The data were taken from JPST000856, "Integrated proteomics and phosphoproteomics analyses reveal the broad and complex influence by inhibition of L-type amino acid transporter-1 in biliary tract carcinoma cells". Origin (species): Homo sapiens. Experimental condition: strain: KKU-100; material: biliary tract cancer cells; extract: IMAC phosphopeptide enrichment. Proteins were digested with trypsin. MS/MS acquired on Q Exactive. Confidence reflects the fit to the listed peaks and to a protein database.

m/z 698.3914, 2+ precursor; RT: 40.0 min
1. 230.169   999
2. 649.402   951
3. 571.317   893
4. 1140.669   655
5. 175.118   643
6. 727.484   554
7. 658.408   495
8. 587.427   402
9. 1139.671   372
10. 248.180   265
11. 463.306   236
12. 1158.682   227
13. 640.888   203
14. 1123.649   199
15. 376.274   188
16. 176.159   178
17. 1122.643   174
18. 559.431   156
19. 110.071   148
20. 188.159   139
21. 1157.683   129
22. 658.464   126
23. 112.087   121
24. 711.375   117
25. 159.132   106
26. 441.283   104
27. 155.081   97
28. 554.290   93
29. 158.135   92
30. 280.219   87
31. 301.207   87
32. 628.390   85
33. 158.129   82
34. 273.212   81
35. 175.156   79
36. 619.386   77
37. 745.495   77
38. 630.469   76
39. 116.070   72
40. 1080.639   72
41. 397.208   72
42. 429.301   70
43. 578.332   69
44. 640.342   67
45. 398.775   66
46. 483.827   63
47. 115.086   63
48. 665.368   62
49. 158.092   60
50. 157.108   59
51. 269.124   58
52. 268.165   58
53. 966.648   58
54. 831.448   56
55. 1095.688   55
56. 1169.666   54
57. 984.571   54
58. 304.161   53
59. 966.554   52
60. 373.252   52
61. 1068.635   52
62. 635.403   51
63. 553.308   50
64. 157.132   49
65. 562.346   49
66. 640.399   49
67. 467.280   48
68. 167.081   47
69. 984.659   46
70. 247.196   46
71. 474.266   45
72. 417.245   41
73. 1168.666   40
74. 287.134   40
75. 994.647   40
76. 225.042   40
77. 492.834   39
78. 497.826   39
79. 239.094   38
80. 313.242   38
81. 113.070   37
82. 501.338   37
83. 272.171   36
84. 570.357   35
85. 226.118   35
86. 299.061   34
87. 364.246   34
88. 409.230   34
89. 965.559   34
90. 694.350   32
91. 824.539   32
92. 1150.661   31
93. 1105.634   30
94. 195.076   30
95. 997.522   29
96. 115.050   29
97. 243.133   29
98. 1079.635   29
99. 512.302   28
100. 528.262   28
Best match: (+229.16)-K(+229.16)AS(+79.97)PGLER (very strong, 99%)
Modifications: a TMT 6/10/11-plex tag on the N-terminus, a TMT 6/10/11-plex tag on K1 and phosphorylation on S3
Monoisotopic mass: 1394.7689 Da
Error: -0.4 ppm
Cleavages seen: 7 of 7
From protein: Membrane-associated phosphatidylinositol transfer protein 2 (PITPNM2, Q9BZ72)
Location: 892-899
Organism: Homo sapiens
Stretches of unproven order: none
Ions assigned:
| m/z | ion |
|---|---|
| 112.087 | imm R-NH3 |
| 157.108 | y1-H2O |
| 158.092 | y1-NH3 |
| 175.118 | y1 |
| 230.169 | tag ion |
| 268.165 | PGL internal |
| 287.134 | y2-NH3 |
| 304.161 | y2 |
| 397.208 | PGLE internal |
| 417.245 | y3 |
| 441.283 | b5-H3PO4(2+) |
| 474.266 | y4 |
| 497.826 | b6-H3PO4(2+) |
| 553.308 | y5-H2O |
| 554.290 | y5-NH3 |
| 559.431 | a1 |
| 562.346 | b7-H3PO4(2+) |
| 571.317 | y5 |
| 587.427 | b1 |
| 630.469 | a2 |
| 640.342 | y6-H3PO4 |
| 649.402 | prec-H3PO4(2+) |
| 658.464 | b2 |
| 711.375 | y7-H3PO4 |
| 727.484 | b3-H3PO4 |
| 824.539 | b4-H3PO4 |
| 994.647 | b6-H3PO4 |